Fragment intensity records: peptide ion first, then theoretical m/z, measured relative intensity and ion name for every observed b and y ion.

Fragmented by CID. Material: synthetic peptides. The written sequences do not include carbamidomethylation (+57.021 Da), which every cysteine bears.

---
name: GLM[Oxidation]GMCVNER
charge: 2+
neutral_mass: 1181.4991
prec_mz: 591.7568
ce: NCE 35
peaks:
  175.119: 2  # y1
  304.162: 4  # y2
  318.148: 6  # b3
  375.170: 4  # b4
  404.676: 2  # y6²⁺
  418.204: 24  # y3
  506.210: 100  # b5
  517.273: 11  # y4
  563.246: 7  # y9²⁺
  666.241: 5  # b6
  677.304: 44  # y5
  765.309: 13  # b7
  808.344: 9  # y6
  865.365: 46  # y7
  879.352: 4  # b8
  1008.395: 4  # b9
  1012.401: 7  # y8

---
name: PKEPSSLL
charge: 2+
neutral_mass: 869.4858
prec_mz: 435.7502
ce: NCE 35
peaks:
  132.102: 6  # y1
  226.155: 11  # b2
  245.186: 7  # y2
  270.145: 2  # b5²⁺
  313.661: 6  # b6²⁺
  332.218: 1  # y3
  355.198: 14  # b3
  370.203: 100  # b7²⁺
  419.250: 4  # y4
  452.250: 3  # b4
  516.303: 13  # y5
  539.282: 5  # b5
  626.314: 11  # b6
  645.345: 40  # y6
  739.398: 30  # b7
  773.440: 7  # y7

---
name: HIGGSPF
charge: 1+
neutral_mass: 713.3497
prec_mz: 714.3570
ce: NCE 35
peaks:
  251.150: 34  # b2
  263.139: 21  # y2
  308.172: 3  # b3
  350.171: 3  # y3
  365.193: 7  # b4
  407.193: 3  # y4
  452.225: 100  # b5
  464.214: 6  # y5
  549.278: 10  # b6
  577.298: 17  # y6

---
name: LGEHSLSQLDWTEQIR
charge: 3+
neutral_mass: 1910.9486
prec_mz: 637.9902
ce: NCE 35
peaks:
  288.203: 11  # y2
  300.155: 2  # b3
  323.680: 4  # y5²⁺
  362.685: 2  # b7²⁺
  416.262: 36  # y3
  426.714: 15  # b8²⁺
  437.214: 3  # b4
  474.233: 21  # y7²⁺
  483.256: 27  # b9²⁺
  524.246: 3  # b5
  530.775: 10  # y8²⁺
  540.770: 100  # b10²⁺
  545.304: 60  # y4
  594.804: 50  # y9²⁺
  646.352: 68  # y5
  684.333: 40  # b12²⁺
  724.362: 4  # b7
  738.378: 1  # y12²⁺
  748.854: 20  # b13²⁺
  806.908: 2  # y13²⁺
  812.884: 28  # b14²⁺
  832.431: 46  # y6
  852.421: 24  # b8
  869.426: 38  # b15²⁺
  871.429: 2  # y14²⁺
  899.940: 2  # y15²⁺
  947.458: 35  # y7
  965.505: 13  # b9
  1060.542: 5  # y8
  1080.532: 25  # b10
  1266.611: 1  # b11

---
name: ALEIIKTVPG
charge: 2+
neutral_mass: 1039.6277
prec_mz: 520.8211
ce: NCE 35
peaks:
  173.092: 33  # y2
  185.128: 3  # b2
  272.160: 1  # y3
  314.171: 4  # b3
  427.255: 6  # b4
  428.761: 7  # y8²⁺
  483.305: 5  # b9²⁺
  485.303: 4  # y9²⁺
  501.303: 11  # y5
  540.339: 5  # b5
  614.387: 10  # y6
  668.434: 1  # b6
  727.471: 8  # y7
  769.482: 2  # b7
  856.514: 7  # y8
  868.550: 100  # b8

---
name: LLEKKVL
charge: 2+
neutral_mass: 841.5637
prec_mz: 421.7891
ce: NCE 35
peaks:
  132.102: 7  # y1
  227.175: 36  # b2
  231.170: 8  # y2
  242.660: 2  # b4²⁺
  308.705: 5  # y5²⁺
  356.218: 46  # b3
  359.265: 11  # y3
  365.247: 71  # y6²⁺
  484.313: 3  # b4
  487.360: 26  # y4
  612.408: 16  # b5
  616.403: 100  # y5
  711.476: 28  # b6
  729.487: 25  # y6

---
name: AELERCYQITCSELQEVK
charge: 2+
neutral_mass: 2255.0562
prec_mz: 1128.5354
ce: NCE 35
peaks:
  375.224: 3  # y3
  443.214: 1  # b4
  503.282: 5  # y4
  582.279: 2  # b9²⁺
  599.315: 8  # b5
  616.366: 19  # y5
  632.803: 1  # b10²⁺
  712.818: 1  # b11²⁺
  745.409: 7  # y6
  756.334: 2  # b12²⁺
  759.345: 5  # b6
  820.856: 7  # b13²⁺
  829.382: 2  # y13²⁺
  832.441: 16  # y7
  877.398: 4  # b14²⁺
  907.432: 30  # y14²⁺
  922.409: 20  # b7
  941.427: 5  # b15²⁺
  971.953: 3  # y15²⁺
  992.472: 19  # y8
  1005.948: 26  # b16²⁺
  1028.495: 69  # y16²⁺
  1050.467: 51  # b8
  1055.483: 8  # b17²⁺
  1093.017: 4  # y17²⁺
  1093.519: 55  # y9
  1163.551: 100  # b9
  1206.604: 18  # y10
  1264.599: 38  # b10
  1334.662: 10  # y11
  1424.630: 23  # b11
  1497.725: 6  # y12
  1511.662: 12  # b12
  1640.704: 44  # b13
  1657.756: 6  # y13
  1753.788: 34  # b14
  1813.857: 1  # y14
  1881.847: 16  # b15

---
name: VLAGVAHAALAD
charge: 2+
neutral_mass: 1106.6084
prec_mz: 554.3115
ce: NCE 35
peaks:
  205.082: 22  # y2
  213.160: 12  # b2
  284.197: 5  # b3
  299.153: 2  # y6²⁺
  318.166: 14  # y3
  341.218: 4  # b4
  360.214: 1  # b8²⁺
  384.206: 1  # y8²⁺
  389.203: 2  # y4
  395.732: 7  # b9²⁺
  412.717: 8  # y9²⁺
  440.287: 14  # b5
  448.235: 12  # y10²⁺
  452.274: 74  # b10²⁺
  460.240: 9  # y5
  487.793: 100  # b11²⁺
  504.777: 7  # y11²⁺
  511.324: 10  # b6
  597.299: 5  # y6
  648.383: 5  # b7
  668.336: 26  # y7
  719.420: 5  # b8
  767.405: 4  # y8
  790.457: 49  # b9
  824.426: 14  # y9
  895.463: 50  # y10
  903.541: 86  # b10
  974.578: 9  # b11
  1008.547: 1  # y11

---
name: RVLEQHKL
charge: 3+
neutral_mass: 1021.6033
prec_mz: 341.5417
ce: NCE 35
peaks:
  130.602: 7  # y2²⁺
  132.102: 9  # y1
  185.134: 3  # b3²⁺
  199.132: 7  # y3²⁺
  249.655: 10  # b4²⁺
  256.177: 49  # b2
  260.197: 21  # y2
  263.161: 37  # y4²⁺
  313.685: 3  # b5²⁺
  327.682: 4  # y5²⁺
  369.261: 67  # b3
  382.214: 13  # b6²⁺
  384.224: 3  # y6²⁺
  397.256: 48  # y3
  433.758: 1  # y7²⁺
  446.262: 76  # b7²⁺
  498.303: 100  # b4
  525.314: 10  # y4
  626.362: 12  # b5
  654.357: 3  # y5
  763.421: 3  # b6

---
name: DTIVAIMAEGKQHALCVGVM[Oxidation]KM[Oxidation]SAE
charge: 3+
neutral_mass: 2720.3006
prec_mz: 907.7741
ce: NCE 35
peaks:
  330.166: 17  # b3
  429.234: 17  # b4
  453.165: 7  # y4
  500.271: 28  # b5
  581.260: 14  # y5
  613.356: 24  # b6
  628.788: 10  # y11²⁺
  629.329: 3  # b12²⁺
  664.306: 10  # y12²⁺
  697.858: 14  # b13²⁺
  728.295: 17  # y6
  732.836: 14  # y13²⁺
  733.377: 41  # b14²⁺
  744.396: 24  # b7
  789.919: 21  # b15²⁺
  796.865: 7  # y14²⁺
  815.433: 28  # b8
  827.364: 10  # y7
  860.913: 17  # y15²⁺
  869.934: 55  # b16²⁺
  884.385: 62  # y8
  889.423: 100  # y16²⁺
  919.469: 31  # b17²⁺
  944.476: 10  # b9
  947.979: 3  # b18²⁺
  953.945: 28  # y17²⁺
  983.454: 21  # y9
  989.463: 62  # y18²⁺
  997.514: 28  # b19²⁺
  1001.497: 7  # b10
  1054.983: 76  # y19²⁺
  1071.031: 38  # b20²⁺
  1111.526: 62  # y20²⁺
  1129.592: 3  # b11
  1135.079: 24  # b21²⁺
  1143.484: 28  # y10
  1147.044: 90  # y21²⁺
  1196.578: 55  # y22²⁺
  1208.596: 10  # b22²⁺
  1252.112: 7  # b23²⁺
  1253.120: 7  # y23²⁺
  1256.568: 24  # y11
  1257.651: 21  # b12
  1287.631: 10  # b24²⁺
  1327.605: 14  # y12
  1394.710: 7  # b13
  1464.664: 7  # y13

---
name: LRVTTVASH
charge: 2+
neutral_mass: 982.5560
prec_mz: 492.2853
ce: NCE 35
peaks:
  156.077: 36  # y1
  207.111: 1  # y4²⁺
  243.109: 16  # y2
  270.192: 4  # b2
  286.182: 1  # b5²⁺
  314.146: 11  # y3
  357.693: 2  # y7²⁺
  369.261: 7  # b3
  371.235: 3  # b7²⁺
  413.214: 7  # y4
  414.751: 6  # b8²⁺
  435.743: 7  # y8²⁺
  470.309: 35  # b4
  514.262: 4  # y5
  571.356: 12  # b5
  615.310: 8  # y6
  670.425: 24  # b6
  714.378: 11  # y7
  741.462: 59  # b7
  828.494: 100  # b8

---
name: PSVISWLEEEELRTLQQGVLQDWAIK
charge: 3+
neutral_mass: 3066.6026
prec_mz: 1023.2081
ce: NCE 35
peaks:
  331.234: 2  # y3
  397.245: 8  # b4
  484.277: 4  # b5
  517.313: 11  # y4
  579.319: 3  # y10²⁺
  632.340: 8  # y5
  643.349: 4  # y11²⁺
  670.356: 5  # b6
  750.414: 3  # y13²⁺
  760.399: 15  # y6
  783.440: 5  # b7
  784.901: 4  # b13²⁺
  828.465: 24  # y14²⁺
  835.425: 15  # b14²⁺
  873.483: 44  # y7
  885.007: 18  # y15²⁺
  891.967: 4  # b15²⁺
  912.483: 6  # b8
  949.528: 10  # y16²⁺
  955.997: 13  # b16²⁺
  972.551: 9  # y8
  1014.050: 11  # y17²⁺
  1029.573: 7  # y9
  1041.525: 2  # b9
  1048.537: 30  # b18²⁺
  1078.571: 16  # y18²⁺
  1098.071: 25  # b19²⁺
  1143.092: 45  # y19²⁺
  1154.613: 7  # b20²⁺
  1157.631: 14  # y10
  1170.568: 4  # b10
  1199.634: 45  # y20²⁺
  1218.642: 10  # b21²⁺
  1276.156: 11  # b22²⁺
  1285.690: 18  # y11
  1292.674: 49  # y21²⁺
  1299.610: 11  # b11
  1336.190: 100  # y22²⁺
  1369.195: 6  # b23²⁺
  1392.732: 46  # y23²⁺
  1398.774: 5  # y12
  1404.714: 6  # b24²⁺
  1412.694: 11  # b12
  1442.266: 23  # y24²⁺
  1461.256: 22  # b25²⁺
  1485.782: 7  # y25²⁺
  1499.822: 5  # y13
  1568.796: 7  # b13
  1669.843: 2  # b14
  1782.927: 7  # b15
  1910.986: 2  # b16